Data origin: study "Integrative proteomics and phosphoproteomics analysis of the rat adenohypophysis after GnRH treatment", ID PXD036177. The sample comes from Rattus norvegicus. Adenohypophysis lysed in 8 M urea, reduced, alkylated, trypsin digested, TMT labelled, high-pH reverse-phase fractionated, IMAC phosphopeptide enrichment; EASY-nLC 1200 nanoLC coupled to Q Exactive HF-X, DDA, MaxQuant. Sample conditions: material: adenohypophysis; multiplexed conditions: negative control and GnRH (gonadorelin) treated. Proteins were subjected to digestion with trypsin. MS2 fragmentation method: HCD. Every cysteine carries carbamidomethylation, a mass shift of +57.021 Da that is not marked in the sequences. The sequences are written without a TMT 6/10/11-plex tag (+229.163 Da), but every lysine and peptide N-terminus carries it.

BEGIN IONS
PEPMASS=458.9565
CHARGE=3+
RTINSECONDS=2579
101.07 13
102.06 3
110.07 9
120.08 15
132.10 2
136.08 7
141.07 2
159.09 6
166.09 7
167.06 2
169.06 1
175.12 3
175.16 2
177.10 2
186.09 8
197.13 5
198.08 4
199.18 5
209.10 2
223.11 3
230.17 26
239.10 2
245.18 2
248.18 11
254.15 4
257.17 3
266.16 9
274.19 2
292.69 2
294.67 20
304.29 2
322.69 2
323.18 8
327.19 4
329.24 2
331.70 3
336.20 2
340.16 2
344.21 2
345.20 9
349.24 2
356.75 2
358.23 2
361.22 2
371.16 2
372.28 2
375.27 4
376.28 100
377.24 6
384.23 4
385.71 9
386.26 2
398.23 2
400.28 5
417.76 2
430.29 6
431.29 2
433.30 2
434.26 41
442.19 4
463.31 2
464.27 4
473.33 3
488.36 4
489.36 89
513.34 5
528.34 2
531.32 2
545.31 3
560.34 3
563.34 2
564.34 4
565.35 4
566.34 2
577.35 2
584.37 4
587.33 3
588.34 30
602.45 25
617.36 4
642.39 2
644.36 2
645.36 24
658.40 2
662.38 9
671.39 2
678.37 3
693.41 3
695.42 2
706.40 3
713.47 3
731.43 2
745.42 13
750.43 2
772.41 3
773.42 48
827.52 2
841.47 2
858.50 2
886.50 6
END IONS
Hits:
  FGPGGQLLK (0.99)
Formula: C59[13C]8H109N13[15N]2O15
Error: +2.9 ppm
Bond coverage: 8 of 8
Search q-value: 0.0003
Measured neutral mass: 1373.848 Da
Order not shown by the fragments: none
Peaks accounted for: immonium Q (101.07), immonium F (120.08), int(GQ) (186.09), intact tag (230.17), y2^2+ (245.18), int(PGGQ) (340.16), a1 (349.24), y1 (376.28), b1 (377.24), b2 (434.26), y2 (489.36), b3 (531.32), a4 (560.34), b4 (588.34), y3 (602.45), a5 (617.36), b5 (645.36), a6 (745.42), b6 (773.42), y6-NH3 (827.52), a7 (858.50), b7 (886.50)